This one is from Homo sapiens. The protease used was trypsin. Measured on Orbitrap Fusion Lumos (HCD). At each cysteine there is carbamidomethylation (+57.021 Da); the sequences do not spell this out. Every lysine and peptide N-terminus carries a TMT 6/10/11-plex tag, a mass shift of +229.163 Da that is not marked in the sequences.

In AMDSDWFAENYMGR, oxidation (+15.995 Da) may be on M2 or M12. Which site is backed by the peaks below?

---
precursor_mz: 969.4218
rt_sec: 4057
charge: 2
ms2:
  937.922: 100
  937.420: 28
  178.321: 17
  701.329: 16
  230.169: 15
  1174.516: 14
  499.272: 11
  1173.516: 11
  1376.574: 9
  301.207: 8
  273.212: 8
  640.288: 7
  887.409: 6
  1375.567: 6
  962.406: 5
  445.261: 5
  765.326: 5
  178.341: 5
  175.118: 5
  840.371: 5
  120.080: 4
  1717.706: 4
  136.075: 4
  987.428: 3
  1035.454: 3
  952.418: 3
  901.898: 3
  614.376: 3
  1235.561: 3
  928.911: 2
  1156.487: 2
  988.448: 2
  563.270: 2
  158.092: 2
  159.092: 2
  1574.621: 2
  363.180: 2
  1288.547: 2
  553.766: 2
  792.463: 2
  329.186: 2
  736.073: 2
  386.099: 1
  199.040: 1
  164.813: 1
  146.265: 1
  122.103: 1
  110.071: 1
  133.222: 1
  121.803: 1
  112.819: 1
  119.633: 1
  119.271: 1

The modification sits at M2, so the peptide is AM[Oxidation]DSDWFAENYMGR. y(5) at 640.288, y(9) at 1173.516 and y(11) at 1375.567 will fit M2 but will not fit M12.

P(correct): 0.99
Interpreted peaks: 120.080 imm F, 136.075 imm Y, 158.092 y(1)-NH3, 159.092 imm W, 175.118 y(1), 230.169 tag ion, 273.212 a(1), 301.207 b(1), 363.180 y(3), 499.272 b(3)-CH4SO, 563.270 b(3), 640.288 y(5), 701.329 b(5)-CH4SO, 765.326 b(5), 840.371 y(7), 887.409 b(6)-CH4SO, 937.420 precursor-CH4SO 2+, 987.428 y(8), 1156.487 y(9)-NH3, 1173.516 y(9), 1174.516 y(9) 13C, 1288.547 y(10), 1375.567 y(11), 1376.574 y(11) 13C